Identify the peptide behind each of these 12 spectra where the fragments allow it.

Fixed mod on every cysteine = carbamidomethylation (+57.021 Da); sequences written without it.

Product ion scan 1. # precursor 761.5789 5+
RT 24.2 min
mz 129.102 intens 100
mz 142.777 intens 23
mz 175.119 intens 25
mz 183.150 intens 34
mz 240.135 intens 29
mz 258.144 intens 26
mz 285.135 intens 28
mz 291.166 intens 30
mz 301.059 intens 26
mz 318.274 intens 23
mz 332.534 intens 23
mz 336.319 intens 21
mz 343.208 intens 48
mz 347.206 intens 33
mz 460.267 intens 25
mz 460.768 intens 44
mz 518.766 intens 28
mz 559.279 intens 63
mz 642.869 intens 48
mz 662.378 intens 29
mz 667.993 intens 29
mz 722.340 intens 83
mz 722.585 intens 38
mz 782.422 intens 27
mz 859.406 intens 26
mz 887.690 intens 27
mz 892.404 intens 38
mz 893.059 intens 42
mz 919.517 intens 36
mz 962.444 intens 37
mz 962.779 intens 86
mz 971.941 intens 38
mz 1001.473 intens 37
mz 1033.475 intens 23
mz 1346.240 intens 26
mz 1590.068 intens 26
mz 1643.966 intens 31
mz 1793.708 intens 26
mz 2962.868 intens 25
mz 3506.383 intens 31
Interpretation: KEPKPEPLPLGSQQEHEQSGQNTVEPHKDPDATR
Assignment confidence: low, 60%
Fragment ions:
- y1, 175.119
- b2-H2O, 240.135
- b2, 258.144
- y3, 347.206
- b8++, 460.267
- y9++, 518.766
- y5, 559.279
- y24+++, 892.404
- b8, 919.517
- y26+++, 962.444
- y26+++ iso1, 962.779
- b27+++, 1001.473

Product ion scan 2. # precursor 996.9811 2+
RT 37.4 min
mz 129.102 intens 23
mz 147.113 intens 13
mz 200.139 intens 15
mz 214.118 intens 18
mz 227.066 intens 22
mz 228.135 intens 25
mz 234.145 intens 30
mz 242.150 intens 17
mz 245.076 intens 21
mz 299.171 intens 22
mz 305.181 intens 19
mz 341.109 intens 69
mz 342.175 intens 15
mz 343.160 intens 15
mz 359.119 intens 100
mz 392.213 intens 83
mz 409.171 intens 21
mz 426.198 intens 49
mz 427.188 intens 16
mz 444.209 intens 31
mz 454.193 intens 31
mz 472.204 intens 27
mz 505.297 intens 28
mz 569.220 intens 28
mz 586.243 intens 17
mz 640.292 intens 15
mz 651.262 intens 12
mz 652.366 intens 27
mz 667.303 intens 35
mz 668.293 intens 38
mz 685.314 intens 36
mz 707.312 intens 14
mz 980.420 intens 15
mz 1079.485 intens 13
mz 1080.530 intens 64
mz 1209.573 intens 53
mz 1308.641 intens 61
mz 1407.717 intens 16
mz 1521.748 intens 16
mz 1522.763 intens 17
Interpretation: unknown

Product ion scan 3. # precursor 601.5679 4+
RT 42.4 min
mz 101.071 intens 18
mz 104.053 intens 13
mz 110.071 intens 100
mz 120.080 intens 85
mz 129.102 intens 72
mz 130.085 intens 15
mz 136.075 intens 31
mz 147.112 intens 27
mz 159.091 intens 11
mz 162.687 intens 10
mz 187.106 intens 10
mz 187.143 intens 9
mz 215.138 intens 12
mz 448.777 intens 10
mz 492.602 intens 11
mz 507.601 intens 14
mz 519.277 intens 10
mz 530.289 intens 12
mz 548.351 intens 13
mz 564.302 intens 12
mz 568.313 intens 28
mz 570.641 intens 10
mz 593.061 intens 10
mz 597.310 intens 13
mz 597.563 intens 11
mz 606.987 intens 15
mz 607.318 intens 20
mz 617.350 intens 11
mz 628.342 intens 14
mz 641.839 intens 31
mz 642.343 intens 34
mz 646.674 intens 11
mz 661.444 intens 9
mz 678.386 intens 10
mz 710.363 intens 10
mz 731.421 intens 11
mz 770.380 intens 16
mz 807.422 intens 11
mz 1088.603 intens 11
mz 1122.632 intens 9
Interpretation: unassigned

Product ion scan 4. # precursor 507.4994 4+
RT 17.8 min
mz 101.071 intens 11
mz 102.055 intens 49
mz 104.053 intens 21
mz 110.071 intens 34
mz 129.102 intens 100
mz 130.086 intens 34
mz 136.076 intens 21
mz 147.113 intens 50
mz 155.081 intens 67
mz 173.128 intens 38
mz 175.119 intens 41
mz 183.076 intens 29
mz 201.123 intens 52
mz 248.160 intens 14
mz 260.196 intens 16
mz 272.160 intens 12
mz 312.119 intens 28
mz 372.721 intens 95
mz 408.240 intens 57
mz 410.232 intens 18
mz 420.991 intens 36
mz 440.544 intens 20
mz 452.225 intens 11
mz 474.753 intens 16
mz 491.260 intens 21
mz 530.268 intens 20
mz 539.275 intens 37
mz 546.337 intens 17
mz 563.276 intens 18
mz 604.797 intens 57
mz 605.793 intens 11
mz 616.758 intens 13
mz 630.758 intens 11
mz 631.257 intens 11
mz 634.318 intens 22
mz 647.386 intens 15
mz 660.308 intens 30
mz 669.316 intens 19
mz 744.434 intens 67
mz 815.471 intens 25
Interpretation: [Gln->pyro-Glu]-QSKDHAATTAGAASLAGGHHR
Assignment confidence: very low, 35%
Runners-up: AVCGEMTRDQLMFDLLK - very low, 20%
More than one sequence is compatible with the scan.
Fragment ions (top candidate):
- imm Q, 101.071
- imm H, 110.071
- b3-H2O++, 155.081
- y1, 175.119
- y5, 563.276
- y6, 634.318

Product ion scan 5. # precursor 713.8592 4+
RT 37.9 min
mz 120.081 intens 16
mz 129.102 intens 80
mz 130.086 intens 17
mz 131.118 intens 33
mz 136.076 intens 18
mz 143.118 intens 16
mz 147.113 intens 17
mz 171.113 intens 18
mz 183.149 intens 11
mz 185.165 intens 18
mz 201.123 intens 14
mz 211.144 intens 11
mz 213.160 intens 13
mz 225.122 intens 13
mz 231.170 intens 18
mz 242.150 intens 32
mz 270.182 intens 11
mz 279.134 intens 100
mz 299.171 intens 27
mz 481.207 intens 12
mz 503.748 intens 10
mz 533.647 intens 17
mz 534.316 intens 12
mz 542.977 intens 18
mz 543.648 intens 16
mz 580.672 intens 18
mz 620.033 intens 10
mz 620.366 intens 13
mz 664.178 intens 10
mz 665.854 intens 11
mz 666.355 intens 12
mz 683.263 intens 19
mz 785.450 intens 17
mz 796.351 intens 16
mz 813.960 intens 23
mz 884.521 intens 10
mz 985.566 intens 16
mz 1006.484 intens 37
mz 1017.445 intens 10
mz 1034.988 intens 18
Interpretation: unknown

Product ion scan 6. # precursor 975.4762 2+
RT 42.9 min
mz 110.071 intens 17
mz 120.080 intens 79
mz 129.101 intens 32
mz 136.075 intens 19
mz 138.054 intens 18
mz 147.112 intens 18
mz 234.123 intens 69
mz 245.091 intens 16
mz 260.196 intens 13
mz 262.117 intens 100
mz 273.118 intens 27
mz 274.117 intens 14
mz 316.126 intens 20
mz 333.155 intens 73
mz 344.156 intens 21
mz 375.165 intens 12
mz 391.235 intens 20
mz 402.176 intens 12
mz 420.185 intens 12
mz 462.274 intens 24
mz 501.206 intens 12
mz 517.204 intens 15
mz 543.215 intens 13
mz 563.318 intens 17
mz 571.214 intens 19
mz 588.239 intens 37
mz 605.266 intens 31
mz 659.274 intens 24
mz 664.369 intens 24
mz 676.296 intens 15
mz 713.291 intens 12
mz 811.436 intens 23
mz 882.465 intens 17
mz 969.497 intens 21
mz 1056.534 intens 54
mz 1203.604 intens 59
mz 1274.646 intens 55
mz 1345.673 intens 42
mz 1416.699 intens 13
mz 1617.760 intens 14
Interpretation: not identified

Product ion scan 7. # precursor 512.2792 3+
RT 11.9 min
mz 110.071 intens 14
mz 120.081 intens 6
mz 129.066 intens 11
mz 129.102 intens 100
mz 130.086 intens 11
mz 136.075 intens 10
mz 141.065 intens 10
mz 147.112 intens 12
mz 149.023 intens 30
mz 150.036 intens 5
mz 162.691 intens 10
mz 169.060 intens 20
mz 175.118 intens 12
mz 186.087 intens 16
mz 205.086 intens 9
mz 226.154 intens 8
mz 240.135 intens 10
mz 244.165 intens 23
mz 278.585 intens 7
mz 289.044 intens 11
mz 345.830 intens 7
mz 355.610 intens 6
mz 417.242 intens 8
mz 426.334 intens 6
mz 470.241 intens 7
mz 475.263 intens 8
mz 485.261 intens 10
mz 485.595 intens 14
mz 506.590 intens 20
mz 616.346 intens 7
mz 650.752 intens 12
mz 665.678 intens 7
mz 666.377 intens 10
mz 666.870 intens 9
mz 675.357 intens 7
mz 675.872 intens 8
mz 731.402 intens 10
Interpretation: no confident match

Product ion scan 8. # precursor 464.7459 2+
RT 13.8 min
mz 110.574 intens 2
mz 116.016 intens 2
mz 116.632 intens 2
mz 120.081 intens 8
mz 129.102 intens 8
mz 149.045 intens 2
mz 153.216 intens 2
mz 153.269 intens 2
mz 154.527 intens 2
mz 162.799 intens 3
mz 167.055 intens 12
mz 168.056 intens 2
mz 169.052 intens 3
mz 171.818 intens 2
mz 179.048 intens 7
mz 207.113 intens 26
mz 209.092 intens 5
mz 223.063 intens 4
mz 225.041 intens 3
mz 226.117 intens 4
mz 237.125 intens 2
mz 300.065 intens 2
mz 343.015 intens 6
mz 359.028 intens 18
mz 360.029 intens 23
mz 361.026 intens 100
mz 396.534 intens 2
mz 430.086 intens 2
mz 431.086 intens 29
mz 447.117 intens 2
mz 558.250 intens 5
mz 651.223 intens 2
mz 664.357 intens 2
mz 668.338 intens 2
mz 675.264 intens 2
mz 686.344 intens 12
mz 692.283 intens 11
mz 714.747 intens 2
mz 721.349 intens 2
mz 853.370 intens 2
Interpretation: none found

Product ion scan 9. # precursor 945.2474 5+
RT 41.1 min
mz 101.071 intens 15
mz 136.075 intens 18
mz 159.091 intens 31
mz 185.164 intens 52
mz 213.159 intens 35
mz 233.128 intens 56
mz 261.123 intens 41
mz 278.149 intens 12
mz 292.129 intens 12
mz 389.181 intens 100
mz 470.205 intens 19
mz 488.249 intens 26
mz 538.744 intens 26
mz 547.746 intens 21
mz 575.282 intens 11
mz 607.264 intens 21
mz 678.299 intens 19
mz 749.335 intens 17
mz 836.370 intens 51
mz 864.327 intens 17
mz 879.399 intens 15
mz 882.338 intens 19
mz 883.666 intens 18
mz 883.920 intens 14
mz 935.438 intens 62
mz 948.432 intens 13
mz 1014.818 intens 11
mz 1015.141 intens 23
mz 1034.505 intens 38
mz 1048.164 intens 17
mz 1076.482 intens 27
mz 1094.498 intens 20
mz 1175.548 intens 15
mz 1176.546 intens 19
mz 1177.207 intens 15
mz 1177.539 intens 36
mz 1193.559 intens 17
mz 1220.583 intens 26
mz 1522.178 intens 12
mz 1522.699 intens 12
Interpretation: no peptide assigned

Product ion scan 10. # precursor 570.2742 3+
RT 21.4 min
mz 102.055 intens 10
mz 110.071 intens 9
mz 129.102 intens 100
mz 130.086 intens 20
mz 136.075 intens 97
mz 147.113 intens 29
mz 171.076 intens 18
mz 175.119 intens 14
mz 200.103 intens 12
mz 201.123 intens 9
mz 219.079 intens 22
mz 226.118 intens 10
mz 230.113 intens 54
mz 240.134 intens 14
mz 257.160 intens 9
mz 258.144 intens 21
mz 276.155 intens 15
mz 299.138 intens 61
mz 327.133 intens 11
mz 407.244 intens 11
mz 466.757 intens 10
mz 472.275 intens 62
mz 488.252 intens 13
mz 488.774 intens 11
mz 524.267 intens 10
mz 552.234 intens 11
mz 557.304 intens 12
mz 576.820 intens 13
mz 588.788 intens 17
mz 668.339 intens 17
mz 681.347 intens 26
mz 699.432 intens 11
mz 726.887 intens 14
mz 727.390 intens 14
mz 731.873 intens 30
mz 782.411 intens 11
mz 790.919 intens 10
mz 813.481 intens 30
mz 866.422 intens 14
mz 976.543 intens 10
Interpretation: DMTGKEDNYRGPAVR
Assignment confidence: high, 90%
Theoretical neutral mass: 1707.7999 Da; Precursor mass error: +0.5 ppm; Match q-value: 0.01
Fragment ions:
- imm E, 102.055
- imm Y, 136.075
- y1, 175.119
- a2, 219.079
- GPA internal, 226.118
- y2-NH3, 257.160
- y8++, 466.757
- y13+++, 488.252
- y9++, 524.267
- y10++, 588.788
- y12++, 681.347
- y13++, 731.873

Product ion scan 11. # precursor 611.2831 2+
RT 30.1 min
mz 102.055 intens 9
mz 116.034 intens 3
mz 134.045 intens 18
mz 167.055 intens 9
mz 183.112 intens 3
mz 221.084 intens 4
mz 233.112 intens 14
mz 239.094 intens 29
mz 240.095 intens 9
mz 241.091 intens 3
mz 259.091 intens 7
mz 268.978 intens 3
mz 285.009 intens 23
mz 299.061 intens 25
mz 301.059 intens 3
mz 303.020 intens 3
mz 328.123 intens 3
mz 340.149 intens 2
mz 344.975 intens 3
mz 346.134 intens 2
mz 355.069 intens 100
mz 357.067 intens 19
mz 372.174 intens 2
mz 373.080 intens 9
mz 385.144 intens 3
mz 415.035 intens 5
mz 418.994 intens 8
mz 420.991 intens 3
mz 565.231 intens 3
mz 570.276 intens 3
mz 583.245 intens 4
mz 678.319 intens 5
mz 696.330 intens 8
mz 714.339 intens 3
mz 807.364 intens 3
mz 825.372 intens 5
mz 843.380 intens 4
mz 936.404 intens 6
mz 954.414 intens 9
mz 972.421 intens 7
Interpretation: none found

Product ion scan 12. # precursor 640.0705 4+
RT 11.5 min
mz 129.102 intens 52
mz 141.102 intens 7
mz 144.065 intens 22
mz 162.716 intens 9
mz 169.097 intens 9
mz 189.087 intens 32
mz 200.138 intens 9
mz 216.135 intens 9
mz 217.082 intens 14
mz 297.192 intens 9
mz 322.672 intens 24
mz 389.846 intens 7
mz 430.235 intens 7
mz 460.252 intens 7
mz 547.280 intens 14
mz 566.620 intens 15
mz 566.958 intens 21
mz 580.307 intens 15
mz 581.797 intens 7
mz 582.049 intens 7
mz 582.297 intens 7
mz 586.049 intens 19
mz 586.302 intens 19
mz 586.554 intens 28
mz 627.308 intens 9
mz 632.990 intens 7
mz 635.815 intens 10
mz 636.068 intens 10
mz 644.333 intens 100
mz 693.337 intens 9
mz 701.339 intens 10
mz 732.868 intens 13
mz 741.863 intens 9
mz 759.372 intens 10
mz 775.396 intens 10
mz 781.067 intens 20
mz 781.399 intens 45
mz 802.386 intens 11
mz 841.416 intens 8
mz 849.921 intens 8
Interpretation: unassigned

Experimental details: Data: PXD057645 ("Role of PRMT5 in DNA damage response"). The sample was taken from Homo sapiens. Sample conditions: treatment: untreated. The peptides result from digestion with trypsin. Run on Orbitrap Exploris 240, fragmented with HCD.